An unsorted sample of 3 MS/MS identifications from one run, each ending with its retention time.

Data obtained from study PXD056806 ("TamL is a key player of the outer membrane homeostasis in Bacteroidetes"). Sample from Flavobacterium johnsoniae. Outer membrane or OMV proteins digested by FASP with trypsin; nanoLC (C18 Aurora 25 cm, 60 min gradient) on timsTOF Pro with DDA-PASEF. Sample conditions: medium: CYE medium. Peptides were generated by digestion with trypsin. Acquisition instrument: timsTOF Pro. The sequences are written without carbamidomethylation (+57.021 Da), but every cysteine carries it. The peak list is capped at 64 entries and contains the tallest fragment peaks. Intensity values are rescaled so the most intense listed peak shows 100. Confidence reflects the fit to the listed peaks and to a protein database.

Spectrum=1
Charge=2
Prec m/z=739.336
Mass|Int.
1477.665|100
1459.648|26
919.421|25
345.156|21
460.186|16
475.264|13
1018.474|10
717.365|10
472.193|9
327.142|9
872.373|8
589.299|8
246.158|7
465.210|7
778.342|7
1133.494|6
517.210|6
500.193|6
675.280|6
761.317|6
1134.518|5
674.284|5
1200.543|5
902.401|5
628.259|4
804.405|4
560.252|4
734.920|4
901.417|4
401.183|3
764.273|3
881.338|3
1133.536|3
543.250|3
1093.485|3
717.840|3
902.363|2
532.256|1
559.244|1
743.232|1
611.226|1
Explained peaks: {"y2": 246.16, "y5": 475.26, "y6": 589.30, "y7": 717.37, "y8": 804.41, "y9": 919.42, "y10": 1018.47, "y11": 1133.54, "b3": 345.16, "b4": 460.19, "b5": 559.24, "b6": 674.28, "b7": 761.32, "y9-H2O": 901.42, "y9-NH3": 902.40, "b3-H2O": 327.14, "prec": 1477.67, "internal WDV": 401.18}
Peptide matches:
- TGWDVDSQNGTAAR (secure)
RT (min): 26.6

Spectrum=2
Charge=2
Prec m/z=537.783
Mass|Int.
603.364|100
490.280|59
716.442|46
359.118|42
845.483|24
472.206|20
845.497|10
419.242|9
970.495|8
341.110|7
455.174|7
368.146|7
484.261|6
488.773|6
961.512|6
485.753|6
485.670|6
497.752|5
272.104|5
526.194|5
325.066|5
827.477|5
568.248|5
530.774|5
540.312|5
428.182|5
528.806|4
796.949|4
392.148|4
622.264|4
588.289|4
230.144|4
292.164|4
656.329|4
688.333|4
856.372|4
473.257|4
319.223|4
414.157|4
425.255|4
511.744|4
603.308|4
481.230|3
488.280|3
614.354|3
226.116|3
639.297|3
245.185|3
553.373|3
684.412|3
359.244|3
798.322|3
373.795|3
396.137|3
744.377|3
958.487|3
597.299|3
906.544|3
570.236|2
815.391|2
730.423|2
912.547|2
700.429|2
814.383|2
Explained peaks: {"y3": 419.24, "y4": 490.28, "y5": 603.36, "y6": 716.44, "y7": 845.50, "b3": 359.12, "b4": 472.21, "b6": 656.33, "y4-NH3": 473.26, "y7-H2O": 827.48, "b3-H2O": 341.11, "b4-NH3": 455.17, "b6-NH3": 639.30}
Peptide matches:
- NDELIALMR (secure)
RT (min): 65.9

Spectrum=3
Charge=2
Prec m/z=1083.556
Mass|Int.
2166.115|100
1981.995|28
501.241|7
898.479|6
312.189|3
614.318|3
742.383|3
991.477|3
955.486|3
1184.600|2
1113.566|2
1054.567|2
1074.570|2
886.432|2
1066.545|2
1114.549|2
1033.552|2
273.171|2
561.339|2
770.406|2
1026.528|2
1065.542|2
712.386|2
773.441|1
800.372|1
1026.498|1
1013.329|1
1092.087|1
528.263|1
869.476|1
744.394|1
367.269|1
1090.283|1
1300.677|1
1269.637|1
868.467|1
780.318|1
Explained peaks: {"y4": 501.24, "y5": 614.32, "y6": 742.38, "y8": 898.48, "y9": 955.49, "y10": 1026.53, "y11": 1113.57, "y12": 1184.60, "y18++": 886.43, "y20": 1982.00, "b7": 712.39, "b9": 868.47, "prec-H2O++": 1074.57, "prec": 2166.12, "internal PLT": 312.19, "internal PLTTD": 528.26}
Peptide matches:
- IAPLTTDGVNASAGGVQINDPR (secure)
RT (min): 58.9